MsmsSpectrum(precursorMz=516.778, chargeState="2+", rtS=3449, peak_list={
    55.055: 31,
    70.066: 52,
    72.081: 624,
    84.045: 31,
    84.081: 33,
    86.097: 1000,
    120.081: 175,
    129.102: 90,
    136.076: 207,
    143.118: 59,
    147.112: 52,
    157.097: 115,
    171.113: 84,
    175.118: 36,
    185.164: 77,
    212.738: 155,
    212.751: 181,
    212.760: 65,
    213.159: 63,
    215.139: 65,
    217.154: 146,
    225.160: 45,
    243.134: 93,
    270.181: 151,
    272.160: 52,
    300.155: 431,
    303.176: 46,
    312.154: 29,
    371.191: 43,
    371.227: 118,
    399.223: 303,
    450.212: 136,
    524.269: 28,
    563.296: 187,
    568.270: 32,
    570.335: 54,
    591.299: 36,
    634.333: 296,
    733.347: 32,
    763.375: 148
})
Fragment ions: y1 +R (175.12), y2 +Q (303.18), y3 +M(+15.99) (450.21), y4 +L (563.30), y5 +A (634.33), y6 +E (763.38), b2 +VG (157.10), b3 +L (270.18), b4 +E (399.22), y5-CH4SO (570.34), a2 (129.10), a4 (371.23), internal GL-CO (143.12), internal GL (171.11), internal LE-CO (215.14), internal LE (243.13), internal GLE (300.16), internal GLEA (371.19), imm. V (72.08), imm. E-H2O (84.05), imm. L/I (86.10)
Peptide matches:
1. VGLEALM(+15.99)QR, almost certain, 99%
Formula: C43H77N13O14S
Theoretical neutral mass: 1031.5434 Da
Explained intensity: 73%
Observed mass: 1031.541 Da

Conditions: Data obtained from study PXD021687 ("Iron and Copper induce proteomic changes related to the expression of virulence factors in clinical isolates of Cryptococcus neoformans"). Species sampled: Cryptococcus neoformans VNI. Conditions of this sample: strain: clinical isolate 2807 (VNI); material: cytoplasmic protein extract of yeast cells; medium: minimal medium. The proteins underwent trypsin digestion. These spectra were measured on Q Exactive HF.